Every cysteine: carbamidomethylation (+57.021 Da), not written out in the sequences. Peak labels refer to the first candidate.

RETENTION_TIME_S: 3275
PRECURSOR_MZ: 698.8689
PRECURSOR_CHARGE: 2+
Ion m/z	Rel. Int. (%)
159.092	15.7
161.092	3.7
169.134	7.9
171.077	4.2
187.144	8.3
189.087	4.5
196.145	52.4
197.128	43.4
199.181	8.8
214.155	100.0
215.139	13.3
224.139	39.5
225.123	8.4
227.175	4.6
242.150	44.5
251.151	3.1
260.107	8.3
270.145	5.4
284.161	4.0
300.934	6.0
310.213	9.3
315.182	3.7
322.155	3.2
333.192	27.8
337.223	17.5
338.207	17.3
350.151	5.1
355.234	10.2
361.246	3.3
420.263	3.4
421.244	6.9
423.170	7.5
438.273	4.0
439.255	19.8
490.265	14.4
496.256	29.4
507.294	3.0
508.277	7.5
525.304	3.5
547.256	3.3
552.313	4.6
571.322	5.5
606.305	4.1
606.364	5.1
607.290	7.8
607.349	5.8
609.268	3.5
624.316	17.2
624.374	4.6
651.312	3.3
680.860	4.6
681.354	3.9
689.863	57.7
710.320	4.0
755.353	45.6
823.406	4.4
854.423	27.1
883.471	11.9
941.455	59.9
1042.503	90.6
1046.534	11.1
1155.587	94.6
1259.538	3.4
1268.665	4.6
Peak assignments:
y2 +WK: 333.19
y3 +Y: 496.26
y4 +Q: 624.32
y5 +M: 755.35
y6 +V: 854.42
y7 +S: 941.46
y8 +T: 1042.50
y9 +I: 1155.59
y10 +I: 1268.67
b2 +QI: 242.15
b3 +I: 355.23
y2-H2O: 315.18
y4-H2O: 606.31
y4-NH3: 607.29
b2-H2O: 224.14
b2-NH3: 225.12
b3-H2O: 337.22
b3-NH3: 338.21
b4-H2O: 438.27
b4-NH3: 439.26
b5-H2O: 525.30
b6-H2O: 624.37
b8-H2O: 883.47
b9-H2O: 1046.53
a2: 214.16
prec-H2O^2+: 689.86
internal-TS-CO: 161.09
internal-TS-H2O: 171.08
internal-IT-CO: 187.14
internal-TS: 189.09
internal-IT-H2O: 197.13
internal-II-CO: 199.18
internal-IT: 215.14
internal-II: 227.18
internal-MQ: 260.11
internal-YW-CO: 322.16
internal-YW: 350.15
internal-MQY: 423.17
immonium W: 159.09
Peptide call: QIITSVMQYWK
Estimated confidence: firm
Chemical formula: C65H101N15O17S
Precursor mass error: +0.9 ppm
Explained intensity: 83%
Backbone bonds with an ion: 9 of 10
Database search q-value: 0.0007
Observed mass: 1395.723 Da
Residues the ladder does not order: W10-K11

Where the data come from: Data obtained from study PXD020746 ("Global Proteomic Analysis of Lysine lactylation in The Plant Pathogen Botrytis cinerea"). Experimental condition: organism: Botrytis cinerea; strain: B05.10; material: mycelium; genotype: wild type; medium: YEPD; extract: anti-lactyllysine enriched tryptic peptides. Proteolytic enzyme: trypsin. Acquisition details: instrument Q Exactive HF, fragmentation HCD.